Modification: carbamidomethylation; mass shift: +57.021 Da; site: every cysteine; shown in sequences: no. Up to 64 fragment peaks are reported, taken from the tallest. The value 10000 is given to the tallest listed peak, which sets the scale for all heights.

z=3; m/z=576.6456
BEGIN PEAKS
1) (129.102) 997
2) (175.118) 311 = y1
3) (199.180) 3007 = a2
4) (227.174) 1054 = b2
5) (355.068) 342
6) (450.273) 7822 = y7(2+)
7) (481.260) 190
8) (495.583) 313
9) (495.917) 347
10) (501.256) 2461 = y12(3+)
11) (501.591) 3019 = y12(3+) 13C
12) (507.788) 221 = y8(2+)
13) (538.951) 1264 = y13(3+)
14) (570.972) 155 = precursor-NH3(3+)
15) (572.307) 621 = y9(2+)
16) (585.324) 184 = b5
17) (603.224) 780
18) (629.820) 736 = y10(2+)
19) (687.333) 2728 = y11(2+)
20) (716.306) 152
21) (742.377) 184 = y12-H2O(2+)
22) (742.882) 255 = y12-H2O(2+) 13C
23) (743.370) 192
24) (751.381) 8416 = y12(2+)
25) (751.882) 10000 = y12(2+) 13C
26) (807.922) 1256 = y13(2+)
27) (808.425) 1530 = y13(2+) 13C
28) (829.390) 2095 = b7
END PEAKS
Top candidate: IIKDDEDVRENIIR, probability 0.99
Mods: none; Molecular formula: C73H126N22O26; Calculated mass: 1726.9214 Da; Intensity explained: 93%; Bond coverage: 8 of 13; Taxon: Homo sapiens

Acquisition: The sample derives from Homo sapiens. Fragmentation: HCD.